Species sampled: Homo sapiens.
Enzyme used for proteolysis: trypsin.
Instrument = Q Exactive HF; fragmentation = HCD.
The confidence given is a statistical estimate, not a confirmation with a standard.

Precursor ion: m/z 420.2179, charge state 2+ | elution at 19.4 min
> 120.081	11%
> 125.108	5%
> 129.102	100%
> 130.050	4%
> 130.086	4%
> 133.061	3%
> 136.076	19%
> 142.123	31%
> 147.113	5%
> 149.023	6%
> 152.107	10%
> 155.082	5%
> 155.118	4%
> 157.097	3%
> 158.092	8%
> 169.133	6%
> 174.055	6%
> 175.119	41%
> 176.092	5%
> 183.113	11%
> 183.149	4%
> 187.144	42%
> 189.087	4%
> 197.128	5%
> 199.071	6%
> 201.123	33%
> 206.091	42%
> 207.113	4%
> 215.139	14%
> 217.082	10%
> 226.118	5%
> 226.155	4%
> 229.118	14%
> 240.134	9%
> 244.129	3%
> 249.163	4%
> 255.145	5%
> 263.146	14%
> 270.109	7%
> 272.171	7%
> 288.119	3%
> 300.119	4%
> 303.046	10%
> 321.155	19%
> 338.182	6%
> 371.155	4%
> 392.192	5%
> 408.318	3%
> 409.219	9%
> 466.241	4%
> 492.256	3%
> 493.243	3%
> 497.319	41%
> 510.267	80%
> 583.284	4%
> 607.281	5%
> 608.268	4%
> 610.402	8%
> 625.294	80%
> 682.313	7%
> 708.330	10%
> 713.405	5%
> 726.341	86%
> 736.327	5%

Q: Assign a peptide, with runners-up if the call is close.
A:
  ITDTAYR (secure, 99%)

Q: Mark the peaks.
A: Imm-Y at 136.076, y1-NH3 at 158.092, y1 at 175.119, a2 at 187.144, internal TD-CO at 189.087, b2-H2O at 197.128, internal TD-H2O at 199.071, b2 at 215.139, internal TD at 217.082, internal DTA-H2O at 270.109, internal DTA at 288.119, y2-NH3 at 321.155, y2 at 338.182, y3-NH3 at 392.192, y3 at 409.219, y4-H2O at 492.256, y4-NH3 at 493.243, y4 at 510.267, y5-H2O at 607.281, y5-NH3 at 608.268, y5 at 625.294, y6-H2O at 708.330, y6 at 726.341